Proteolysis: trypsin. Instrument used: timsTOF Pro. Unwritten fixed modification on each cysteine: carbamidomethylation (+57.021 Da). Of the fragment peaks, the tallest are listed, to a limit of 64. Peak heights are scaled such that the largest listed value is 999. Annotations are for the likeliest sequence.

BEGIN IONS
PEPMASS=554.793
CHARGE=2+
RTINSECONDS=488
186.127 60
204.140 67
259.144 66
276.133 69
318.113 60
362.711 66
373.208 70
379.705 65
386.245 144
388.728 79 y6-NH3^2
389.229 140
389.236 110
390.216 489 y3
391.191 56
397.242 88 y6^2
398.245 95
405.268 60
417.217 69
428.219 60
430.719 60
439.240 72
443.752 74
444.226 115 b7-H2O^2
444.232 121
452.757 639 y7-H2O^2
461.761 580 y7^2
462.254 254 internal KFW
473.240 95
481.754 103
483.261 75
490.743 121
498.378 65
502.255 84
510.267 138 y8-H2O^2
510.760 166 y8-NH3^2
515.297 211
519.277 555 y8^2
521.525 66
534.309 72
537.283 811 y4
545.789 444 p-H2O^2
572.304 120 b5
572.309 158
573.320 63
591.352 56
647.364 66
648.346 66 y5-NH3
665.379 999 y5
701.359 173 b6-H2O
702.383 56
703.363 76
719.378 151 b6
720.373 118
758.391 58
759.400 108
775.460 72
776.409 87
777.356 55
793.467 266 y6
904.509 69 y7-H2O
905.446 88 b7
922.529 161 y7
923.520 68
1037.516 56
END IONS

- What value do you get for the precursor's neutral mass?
  The calculation (m/z − 1.00728) × 2 returns 1107.571 Da.

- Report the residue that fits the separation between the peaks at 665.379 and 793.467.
  The distance between the peaks is 128.088, which fits the residue mass of lysine (K), 128.095.

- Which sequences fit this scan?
  ADEKKFWGK
Confidence: 0.99
Alternative assignments: n/a

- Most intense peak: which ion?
  m/z 665.379 is assigned as y5, that is, the last 5 residues (KFWGK), charge 1+.

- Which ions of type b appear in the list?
  b5, b6 and b7.

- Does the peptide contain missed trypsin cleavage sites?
  2, located after K4 and K5.

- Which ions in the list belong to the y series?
  y3, y4, y5, y6, y7 and y8.